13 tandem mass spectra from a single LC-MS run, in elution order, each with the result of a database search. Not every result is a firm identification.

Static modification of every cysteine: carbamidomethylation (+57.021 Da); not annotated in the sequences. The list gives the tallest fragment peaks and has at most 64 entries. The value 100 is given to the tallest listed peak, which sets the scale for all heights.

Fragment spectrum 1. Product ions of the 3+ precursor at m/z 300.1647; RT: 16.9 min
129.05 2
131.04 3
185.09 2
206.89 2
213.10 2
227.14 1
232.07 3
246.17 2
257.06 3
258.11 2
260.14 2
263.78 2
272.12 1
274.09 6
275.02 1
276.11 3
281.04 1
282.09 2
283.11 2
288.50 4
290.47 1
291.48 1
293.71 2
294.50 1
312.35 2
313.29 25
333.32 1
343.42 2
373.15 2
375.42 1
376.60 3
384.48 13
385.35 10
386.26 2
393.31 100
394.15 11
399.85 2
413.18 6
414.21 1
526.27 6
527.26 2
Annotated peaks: {"y_4^2": 263.78, "b_2": 274.09, "y_2": 276.11, "b_5^2": 312.35, "y_5^2": 313.29, "b_3": 373.15, "b_6^2": 376.60, "y_6-18^2 or y_6-17^2": 384.48, "y_6^2": 393.31, "y_3": 413.18, "y_3 13C": 414.21, "y_4": 526.27, "y_4 13C": 527.26}
Call: LCVLHEK (90%)
Modified residues: only the fixed ones
Theoretical neutral mass: 897.4742 Da
Precursor neutral mass: 897.472 Da

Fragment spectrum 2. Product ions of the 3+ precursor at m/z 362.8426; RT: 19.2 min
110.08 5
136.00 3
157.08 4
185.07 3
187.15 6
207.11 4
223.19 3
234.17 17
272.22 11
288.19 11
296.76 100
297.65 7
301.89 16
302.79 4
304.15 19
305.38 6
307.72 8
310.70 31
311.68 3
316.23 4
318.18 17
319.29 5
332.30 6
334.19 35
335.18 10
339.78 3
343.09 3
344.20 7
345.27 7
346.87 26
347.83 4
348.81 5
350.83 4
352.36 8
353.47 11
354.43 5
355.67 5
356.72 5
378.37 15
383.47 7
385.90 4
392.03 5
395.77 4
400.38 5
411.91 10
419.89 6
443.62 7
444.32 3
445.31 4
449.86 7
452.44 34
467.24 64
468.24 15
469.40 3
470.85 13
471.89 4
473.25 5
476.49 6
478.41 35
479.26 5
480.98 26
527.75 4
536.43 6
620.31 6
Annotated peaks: {"Y immonium": 136.00, "y_3^2": 234.17, "b_2": 288.19, "b_5-18^2": 301.89, "y_2": 304.15, "b_5^2": 310.70, "y_3": 467.24, "y_3 13C": 468.24, "b_4": 473.25, "y_7^2": 478.41, "b_5": 620.31}
Call: MRQGFYER (98%)
Modified residues: none
Theoretical neutral mass: 1085.5076 Da
Precursor neutral mass: 1085.506 Da

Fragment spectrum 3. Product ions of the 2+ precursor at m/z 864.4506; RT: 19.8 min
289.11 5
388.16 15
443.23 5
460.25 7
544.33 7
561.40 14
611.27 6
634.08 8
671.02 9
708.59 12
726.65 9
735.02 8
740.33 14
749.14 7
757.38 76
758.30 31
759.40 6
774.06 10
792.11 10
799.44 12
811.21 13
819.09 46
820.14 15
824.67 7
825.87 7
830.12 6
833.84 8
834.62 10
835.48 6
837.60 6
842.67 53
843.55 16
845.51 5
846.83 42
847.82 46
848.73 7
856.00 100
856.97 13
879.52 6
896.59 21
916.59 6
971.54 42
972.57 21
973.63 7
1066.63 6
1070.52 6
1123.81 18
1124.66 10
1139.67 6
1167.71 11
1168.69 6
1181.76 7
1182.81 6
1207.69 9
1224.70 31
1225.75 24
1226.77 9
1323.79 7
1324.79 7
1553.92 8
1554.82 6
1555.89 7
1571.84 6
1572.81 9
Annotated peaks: {"y_2": 289.11, "b_3": 388.16, "y_4-17": 443.23, "y_4": 460.25, "y_5-17": 544.33, "y_5": 561.40, "y_12^2": 671.02, "y_13^2": 735.02, "y_7-17": 740.33, "y_7": 757.38, "y_7 13C": 758.30, "y_8-17": 896.59, "b_8": 971.54, "b_8 13C": 972.57, "y_9-17": 1066.63, "a_10": 1139.67, "b_10": 1167.71, "b_10 13C": 1168.69, "y_11-17": 1224.70, "y_11-17 13C": 1225.75, "y_12-17": 1323.79, "b_14": 1553.92, "b_14 13C": 1554.82}
Call: VCQVTGK(ac)RPVTGNNR (99%)
Modified residues: acetylation on K7
Theoretical neutral mass: 1726.8897 Da
Precursor neutral mass: 1726.887 Da

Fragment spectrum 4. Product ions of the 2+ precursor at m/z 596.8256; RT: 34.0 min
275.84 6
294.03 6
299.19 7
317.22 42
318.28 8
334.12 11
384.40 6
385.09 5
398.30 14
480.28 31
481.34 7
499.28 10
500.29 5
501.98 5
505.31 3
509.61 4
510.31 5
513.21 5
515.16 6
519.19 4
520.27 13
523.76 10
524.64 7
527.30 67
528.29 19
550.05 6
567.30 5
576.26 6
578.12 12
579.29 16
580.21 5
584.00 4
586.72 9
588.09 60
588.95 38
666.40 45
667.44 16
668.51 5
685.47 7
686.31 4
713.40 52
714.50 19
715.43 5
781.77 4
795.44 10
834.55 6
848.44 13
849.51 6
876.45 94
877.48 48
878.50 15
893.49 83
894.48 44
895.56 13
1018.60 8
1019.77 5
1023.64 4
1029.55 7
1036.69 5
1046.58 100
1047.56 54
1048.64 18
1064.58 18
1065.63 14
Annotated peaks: {"y_2-18": 299.19, "y_2": 317.22, "b_3": 398.30, "y_3": 480.28, "y_3 13C": 481.34, "a_4": 499.28, "b_4-17": 510.31, "b_7^2": 523.76, "b_4": 527.30, "b_4 13C": 528.29, "prec-18^2": 588.09, "y_4": 666.40, "y_4 13C": 667.44, "b_5": 713.40, "b_5 13C": 714.50, "y_5": 795.44, "a_6": 848.44, "b_6": 876.45, "b_6 13C": 877.48, "b_7-17": 1029.55, "y_7": 1036.69, "b_7": 1046.58, "b_7 13C": 1047.56}
Call: RLQEWYK(ac)K (99%)
Modified residues: acetylation on K7
Theoretical neutral mass: 1191.6400 Da
Precursor neutral mass: 1191.637 Da

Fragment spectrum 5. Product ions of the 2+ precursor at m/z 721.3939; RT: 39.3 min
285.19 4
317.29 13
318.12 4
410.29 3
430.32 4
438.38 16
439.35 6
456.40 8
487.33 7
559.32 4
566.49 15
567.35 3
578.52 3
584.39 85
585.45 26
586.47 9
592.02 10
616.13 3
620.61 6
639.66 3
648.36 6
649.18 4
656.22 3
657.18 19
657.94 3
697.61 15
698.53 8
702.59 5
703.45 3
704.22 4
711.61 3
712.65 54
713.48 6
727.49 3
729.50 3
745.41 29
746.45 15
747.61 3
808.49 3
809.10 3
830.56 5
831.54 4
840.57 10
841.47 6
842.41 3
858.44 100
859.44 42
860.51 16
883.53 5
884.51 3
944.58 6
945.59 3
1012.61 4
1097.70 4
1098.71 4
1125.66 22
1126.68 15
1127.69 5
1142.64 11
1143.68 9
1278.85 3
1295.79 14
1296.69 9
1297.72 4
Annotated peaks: {"y_2": 317.29, "y_3": 430.32, "y_4": 487.33, "b_5": 559.32, "y_5-18": 566.49, "y_5": 584.39, "y_5 13C": 585.45, "y_12^2": 657.18, "y_6": 697.61, "y_6 13C": 698.53, "prec-18^2": 712.65, "b_7-18": 727.49, "b_7": 745.41, "b_7 13C": 746.45, "y_7-18": 808.49, "a_8": 830.56, "b_8-18": 840.57, "b_8": 858.44, "b_8 13C": 859.44, "y_8": 883.53, "y_8 13C": 884.51, "b_10": 1012.61, "a_11": 1097.70, "b_11": 1125.66, "b_11 13C": 1126.68, "b_12-17": 1278.85, "b_12": 1295.79, "b_12 13C": 1296.69}
Call: EAAMRGEIPGLK(ac)K (99%)
Modified residues: acetylation on K12
Theoretical neutral mass: 1440.7759 Da
Precursor neutral mass: 1440.773 Da

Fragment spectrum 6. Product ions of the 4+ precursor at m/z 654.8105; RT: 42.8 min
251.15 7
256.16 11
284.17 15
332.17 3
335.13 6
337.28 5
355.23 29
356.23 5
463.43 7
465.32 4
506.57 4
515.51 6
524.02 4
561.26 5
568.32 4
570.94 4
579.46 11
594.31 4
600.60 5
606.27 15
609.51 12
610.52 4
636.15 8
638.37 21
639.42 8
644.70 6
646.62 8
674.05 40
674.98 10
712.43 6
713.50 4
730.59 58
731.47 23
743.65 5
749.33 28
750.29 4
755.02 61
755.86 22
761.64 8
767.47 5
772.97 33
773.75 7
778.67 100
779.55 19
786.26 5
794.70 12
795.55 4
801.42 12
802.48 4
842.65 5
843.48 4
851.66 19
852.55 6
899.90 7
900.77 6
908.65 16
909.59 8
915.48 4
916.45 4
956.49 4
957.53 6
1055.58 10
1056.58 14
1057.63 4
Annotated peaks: {"a_2": 256.16, "b_2": 284.17, "y_2": 335.13, "b_3-18": 337.28, "b_3": 355.23, "b_3 13C": 356.23, "y_4": 561.26, "b_10^2": 579.46, "y_14^3": 606.27, "y_9^2": 609.51, "b_11^2": 636.15, "b_6": 638.37, "b_6 13C": 639.42, "y_10^2": 674.05, "y_11^2": 730.59, "y_18^3": 755.02, "b_13-18^2": 772.97, "y_19^3": 778.67, "y_12^2": 794.70, "b_7": 801.42, "b_7 13C": 802.48, "y_13^2": 851.66, "y_14^2": 908.65, "b_8": 915.48}
Call: K(ac)LAPDAYNNQIEYEHRAPECR (95%)
Modified residues: acetylation on K1
Theoretical neutral mass: 2615.2187 Da
Precursor neutral mass: 2615.213 Da

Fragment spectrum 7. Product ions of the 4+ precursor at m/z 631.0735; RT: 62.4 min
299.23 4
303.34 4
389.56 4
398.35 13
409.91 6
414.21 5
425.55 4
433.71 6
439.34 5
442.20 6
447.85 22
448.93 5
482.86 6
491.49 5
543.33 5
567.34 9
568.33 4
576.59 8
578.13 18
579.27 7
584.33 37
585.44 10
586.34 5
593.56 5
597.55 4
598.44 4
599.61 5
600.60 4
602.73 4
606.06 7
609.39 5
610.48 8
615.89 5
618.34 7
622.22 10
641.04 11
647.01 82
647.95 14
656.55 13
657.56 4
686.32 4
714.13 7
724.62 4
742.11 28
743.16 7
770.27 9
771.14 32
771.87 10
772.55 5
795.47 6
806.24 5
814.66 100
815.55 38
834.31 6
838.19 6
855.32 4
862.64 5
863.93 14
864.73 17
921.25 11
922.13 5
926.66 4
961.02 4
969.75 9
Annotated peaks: {"b_2": 299.23, "b_7^2": 398.35, "b_8^2": 447.85, "b_5-17": 567.34, "b_5-17 13C": 568.33, "b_5": 584.33, "b_5 13C": 585.44, "y_17^3": 647.01, "y_11^2": 656.55, "y_6 or y_20^3": 742.11, "b_14^2": 770.27, "y_13^2": 771.14, "b_7": 795.47, "y_14^2": 814.66, "y_15^2": 863.93, "y_16^2": 921.25, "y_17^2": 969.75}
Call: K(ac)KPGMPNVSNDLSQKLYATMEK (70%); KK(ac)PGMPNVSNDLSQKLYATMEK (25%)
The site of the modification is ambiguous.
Precursor neutral mass: 2520.265 Da

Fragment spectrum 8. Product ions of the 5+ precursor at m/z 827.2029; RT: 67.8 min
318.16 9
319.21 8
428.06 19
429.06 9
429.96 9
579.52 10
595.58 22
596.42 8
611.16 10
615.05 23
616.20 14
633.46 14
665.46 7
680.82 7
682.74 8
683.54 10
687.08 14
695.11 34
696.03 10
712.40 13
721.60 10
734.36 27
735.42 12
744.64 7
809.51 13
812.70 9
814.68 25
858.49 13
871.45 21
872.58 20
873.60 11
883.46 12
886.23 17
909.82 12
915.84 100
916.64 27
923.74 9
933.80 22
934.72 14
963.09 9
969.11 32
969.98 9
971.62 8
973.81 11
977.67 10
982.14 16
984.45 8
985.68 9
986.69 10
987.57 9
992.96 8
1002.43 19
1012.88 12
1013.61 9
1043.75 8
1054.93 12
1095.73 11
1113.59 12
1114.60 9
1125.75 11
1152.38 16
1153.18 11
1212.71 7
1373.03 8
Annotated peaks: {"b_10^2": 579.52, "y_10^2": 595.58, "b_11^2": 615.05, "b_12^2": 695.11, "y_17^3 or b_7": 721.60, "y_13^2": 812.70, "b_8": 858.49, "y_14^2": 886.23, "y_23^3": 915.84, "y_24^3": 969.11, "b_9": 971.62, "b_19^2": 1043.75, "y_23^2": 1373.03}
Call: KLGYTTGHIWACPPSEGDDYIFHCHPPDQKIPK(ac)PK (50%); KLGYTTGHIWACPPSEGDDYIFHCHPPDQK(ac)IPKPK (30%); anything else (20%)
The site of the modification is ambiguous.
Precursor neutral mass: 4130.978 Da

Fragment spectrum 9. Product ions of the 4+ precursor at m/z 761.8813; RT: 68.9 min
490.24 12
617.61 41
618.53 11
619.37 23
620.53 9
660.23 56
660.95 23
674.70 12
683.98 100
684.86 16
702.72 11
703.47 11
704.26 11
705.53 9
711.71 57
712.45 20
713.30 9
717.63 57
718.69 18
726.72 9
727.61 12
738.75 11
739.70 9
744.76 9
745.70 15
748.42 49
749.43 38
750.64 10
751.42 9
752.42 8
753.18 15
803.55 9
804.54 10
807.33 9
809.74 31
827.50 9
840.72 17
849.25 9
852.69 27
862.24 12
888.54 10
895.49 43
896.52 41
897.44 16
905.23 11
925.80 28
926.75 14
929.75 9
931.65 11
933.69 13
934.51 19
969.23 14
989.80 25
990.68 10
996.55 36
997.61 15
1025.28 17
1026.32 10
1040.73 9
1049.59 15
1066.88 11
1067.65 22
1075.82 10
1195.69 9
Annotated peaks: {"y_4": 490.24, "b_16^3": 617.61, "y_5": 619.37, "y_5 13C": 620.53, "b_17^3": 660.23, "b_19^3": 717.63, "y_6": 748.42, "b_21^3": 809.74, "b_15^2": 840.72, "y_7": 895.49, "b_16^2": 925.80, "b_17^2": 989.80, "y_8": 996.55, "y_8 13C": 997.61, "b_18^2": 1025.28, "y_9-18": 1049.59, "y_9": 1067.65, "b_19^2": 1075.82, "y_10": 1195.69}
Call: TDKVYYHHTGHIGGIK(ac)QATFEEMIAR (90%); TDK(ac)VYYHHTGHIGGIKQATFEEMIAR (5%)
The site of the modification is ambiguous.
Modified residues: acetylation on K16
Theoretical neutral mass: 3043.4974 Da
Precursor neutral mass: 3043.496 Da

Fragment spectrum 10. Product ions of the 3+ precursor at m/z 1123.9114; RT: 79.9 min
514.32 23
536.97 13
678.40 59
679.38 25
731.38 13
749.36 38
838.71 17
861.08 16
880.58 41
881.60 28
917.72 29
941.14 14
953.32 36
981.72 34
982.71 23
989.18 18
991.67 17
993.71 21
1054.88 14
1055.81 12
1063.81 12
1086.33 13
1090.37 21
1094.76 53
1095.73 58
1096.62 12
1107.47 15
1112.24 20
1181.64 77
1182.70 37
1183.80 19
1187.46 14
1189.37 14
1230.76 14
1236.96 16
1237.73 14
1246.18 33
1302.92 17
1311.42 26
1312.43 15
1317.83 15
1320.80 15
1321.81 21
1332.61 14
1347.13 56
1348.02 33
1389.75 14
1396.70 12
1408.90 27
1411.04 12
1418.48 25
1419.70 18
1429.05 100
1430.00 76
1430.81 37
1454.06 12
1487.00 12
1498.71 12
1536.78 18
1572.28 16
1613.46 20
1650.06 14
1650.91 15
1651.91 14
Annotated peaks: {"b_5": 514.32, "y_5": 678.40, "y_5 13C": 679.38, "y_6-18": 731.38, "y_6": 749.36, "b_15^2": 861.08, "y_7": 880.58, "y_7 13C": 881.60, "b_16^2": 917.72, "y_24^3": 953.32, "b_17^2": 981.72, "y_8": 993.71, "b_19-18^2 or y_28^3": 1086.33, "y_9": 1094.76, "y_10": 1181.64, "y_10 13C": 1182.70, "y_20^2": 1187.46, "b_21^2": 1189.37, "b_23^2": 1311.42, "b_24^2": 1347.13, "y_12": 1408.90, "y_24^2": 1429.05, "y_13": 1536.78, "y_27^2": 1572.28, "y_14": 1650.06, "y_14 13C": 1650.91}
Call: LLGDDPKEEEKLESHLQNLSTLMAPTYK(ac)K (90%)
Modified residues: acetylation on K28
Theoretical neutral mass: 3368.7174 Da
Precursor neutral mass: 3368.712 Da

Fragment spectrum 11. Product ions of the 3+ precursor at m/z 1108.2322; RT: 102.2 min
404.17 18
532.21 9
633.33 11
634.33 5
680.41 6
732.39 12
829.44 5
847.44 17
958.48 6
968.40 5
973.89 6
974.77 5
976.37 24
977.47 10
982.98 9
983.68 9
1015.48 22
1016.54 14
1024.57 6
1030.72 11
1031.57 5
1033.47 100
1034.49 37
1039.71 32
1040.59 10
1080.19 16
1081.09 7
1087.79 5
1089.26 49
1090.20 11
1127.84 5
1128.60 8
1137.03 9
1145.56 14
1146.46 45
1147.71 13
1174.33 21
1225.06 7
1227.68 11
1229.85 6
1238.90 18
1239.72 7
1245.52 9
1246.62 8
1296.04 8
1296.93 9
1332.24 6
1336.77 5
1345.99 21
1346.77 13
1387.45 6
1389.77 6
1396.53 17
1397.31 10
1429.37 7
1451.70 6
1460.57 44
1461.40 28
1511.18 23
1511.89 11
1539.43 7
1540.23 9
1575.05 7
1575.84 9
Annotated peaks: {"y_4": 404.17, "y_5": 532.21, "y_6": 633.33, "y_6 13C": 634.33, "y_7": 732.39, "y_8-18": 829.44, "y_8": 847.44, "y_9-18": 958.48, "b_18-18^2": 973.89, "y_9": 976.37, "y_9 13C": 977.47, "b_18^2": 982.98, "y_10-18": 1015.48, "y_10-18 13C": 1016.54, "b_19-18^2": 1030.72, "y_10": 1033.47, "y_10 13C": 1034.49, "b_19^2": 1039.71, "b_20-18^2": 1080.19, "b_20^2": 1089.26, "y_11-18": 1128.60, "b_21-17^2 or b_21-18^2": 1137.03, "b_21^2": 1145.56, "y_11": 1146.46, "b_22^2": 1174.33, "y_12-18": 1227.68, "b_23-18^2": 1229.85, "b_23^2": 1238.90, "y_12": 1245.52, "y_12 13C": 1246.62, "b_24^2": 1296.04, "b_25-18^2": 1336.77, "b_25^2": 1345.99, "b_26^2": 1396.53, "b_27^2": 1460.57, "b_28^2": 1511.18, "b_29^2": 1539.43, "y_28^2": 1540.23, "b_30^2": 1575.05}
Call: EGGIYTPALREIESYDAVLVLGEDVTQTGAR (99%)
Modified residues: none
Theoretical neutral mass: 3321.6729 Da
Precursor neutral mass: 3321.675 Da

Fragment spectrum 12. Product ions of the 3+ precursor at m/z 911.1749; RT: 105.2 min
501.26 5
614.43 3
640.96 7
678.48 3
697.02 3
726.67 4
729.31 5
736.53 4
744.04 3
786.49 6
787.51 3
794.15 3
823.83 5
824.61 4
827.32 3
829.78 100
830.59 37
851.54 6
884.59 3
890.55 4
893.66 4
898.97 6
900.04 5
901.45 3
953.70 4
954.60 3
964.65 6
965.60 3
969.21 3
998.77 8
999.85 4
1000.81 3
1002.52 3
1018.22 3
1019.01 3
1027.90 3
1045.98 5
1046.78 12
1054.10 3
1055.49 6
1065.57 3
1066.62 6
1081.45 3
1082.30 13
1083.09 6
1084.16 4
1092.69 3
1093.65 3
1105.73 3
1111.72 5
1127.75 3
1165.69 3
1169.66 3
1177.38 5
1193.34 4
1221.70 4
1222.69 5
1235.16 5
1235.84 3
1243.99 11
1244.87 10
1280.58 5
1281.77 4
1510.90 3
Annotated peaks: {"b_5": 614.43, "b_11^2": 640.96, "y_12^2": 726.67, "y_6": 736.53, "b_21^3": 829.78, "y_7": 851.54, "b_15^2": 884.59, "b_8": 953.70, "y_8": 964.65, "y_8 13C": 965.60, "b_17^2": 998.77, "b_9": 1066.62, "y_9": 1092.69, "y_9 13C": 1093.65, "b_10": 1165.69, "y_10": 1221.70, "b_21^2": 1243.99, "b_13": 1510.90}
Call: MVVRQPLELVDMVEKLDLYITVK (99%)
Modified residues: none
Theoretical neutral mass: 2730.5064 Da
Precursor neutral mass: 2730.503 Da

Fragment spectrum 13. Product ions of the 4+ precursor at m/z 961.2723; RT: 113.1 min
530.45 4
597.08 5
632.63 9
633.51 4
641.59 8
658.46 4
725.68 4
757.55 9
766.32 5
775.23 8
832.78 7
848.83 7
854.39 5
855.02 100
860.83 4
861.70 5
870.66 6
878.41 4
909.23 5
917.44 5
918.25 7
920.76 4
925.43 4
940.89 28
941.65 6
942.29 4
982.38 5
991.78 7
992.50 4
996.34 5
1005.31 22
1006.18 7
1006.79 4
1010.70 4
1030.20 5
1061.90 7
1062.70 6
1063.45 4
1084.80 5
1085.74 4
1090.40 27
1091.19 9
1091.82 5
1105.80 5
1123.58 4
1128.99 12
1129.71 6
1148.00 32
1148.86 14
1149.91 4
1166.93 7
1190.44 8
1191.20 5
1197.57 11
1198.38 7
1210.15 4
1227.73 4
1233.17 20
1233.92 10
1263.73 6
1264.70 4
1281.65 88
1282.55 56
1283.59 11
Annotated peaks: {"y_6": 530.45, "b_13^2": 641.59, "y_7": 658.46, "y_8": 757.55, "y_9": 870.66, "y_18^2": 940.89, "y_19^2": 1005.31, "y_21^2": 1090.40, "b_11": 1123.58, "b_33^3": 1128.99, "y_22^2": 1148.00, "y_12 or y_23^2": 1197.57, "y_24^2": 1233.17, "b_13": 1281.65, "b_13 13C": 1282.55}
Call: LGFAIAHALDNSAPAVDGIEPELQSKIDVIVQALAGAK (99%)
Modified residues: none
Theoretical neutral mass: 3841.0626 Da
Precursor neutral mass: 3841.060 Da

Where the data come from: Digestion: trypsin. The spectra come from LTQ Orbitrap Elite, and fragmentation was by CID. Fragment masses are of low resolution, good to about 0.5 m/z.